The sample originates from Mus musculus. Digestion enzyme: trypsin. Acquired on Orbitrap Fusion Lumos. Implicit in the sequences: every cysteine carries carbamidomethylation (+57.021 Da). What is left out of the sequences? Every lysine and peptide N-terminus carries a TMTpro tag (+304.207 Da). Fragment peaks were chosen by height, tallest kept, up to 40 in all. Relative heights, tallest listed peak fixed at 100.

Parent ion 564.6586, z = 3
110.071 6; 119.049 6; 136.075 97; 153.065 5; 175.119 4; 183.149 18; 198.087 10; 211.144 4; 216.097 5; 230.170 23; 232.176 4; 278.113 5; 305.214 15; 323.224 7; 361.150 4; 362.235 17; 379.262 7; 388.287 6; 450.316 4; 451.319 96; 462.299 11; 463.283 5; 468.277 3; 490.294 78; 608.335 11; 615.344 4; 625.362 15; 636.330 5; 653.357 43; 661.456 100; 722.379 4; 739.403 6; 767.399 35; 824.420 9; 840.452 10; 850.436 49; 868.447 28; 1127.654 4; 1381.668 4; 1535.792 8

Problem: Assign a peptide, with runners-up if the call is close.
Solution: GQYNTYPIK
ID confidence: 99%
Competing matches: nothing close

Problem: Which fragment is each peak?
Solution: 451.319 -> y1 | 661.456 -> y3 | 463.283 -> y5++ | 362.235 -> b1 | 490.294 -> b2 | 653.357 -> b3 | 767.399 -> b4 | 868.447 -> b5 | 636.330 -> b3-NH3 | 850.436 -> b5-H2O | 462.299 -> a2 | 625.362 -> a3 | 739.403 -> a4 | 840.452 -> a5 | 183.149 -> internal PI-CO | 198.087 -> internal NT-H2O | 211.144 -> internal PI | 216.097 -> internal NT | 278.113 -> internal YN | 136.075 -> imm(Y) | 305.214 -> whole tag